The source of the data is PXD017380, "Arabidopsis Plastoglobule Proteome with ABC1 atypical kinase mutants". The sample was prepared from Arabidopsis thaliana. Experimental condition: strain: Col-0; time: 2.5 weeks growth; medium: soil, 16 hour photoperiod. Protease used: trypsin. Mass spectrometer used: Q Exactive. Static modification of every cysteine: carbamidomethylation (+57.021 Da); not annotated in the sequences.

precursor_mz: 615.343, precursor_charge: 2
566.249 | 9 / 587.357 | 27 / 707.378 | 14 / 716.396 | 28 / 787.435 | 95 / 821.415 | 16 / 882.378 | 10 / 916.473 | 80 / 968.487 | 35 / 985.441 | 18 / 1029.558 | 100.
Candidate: SILEAEVEALR (confidence 99%)
Chemical formula: C53H92N14O19
Monoisotopic mass: 1228.6663 Da
Intensity explained: 76%
Cleavages seen: 5 of 10
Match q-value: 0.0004
Observed mass: 1228.671 Da
Residues whose order the peaks leave open: S1-I2, V7-R11
Ion assignments:
mz,ion
587.357,y5
716.396,y6
787.435,y7
916.473,y8
1029.558,y9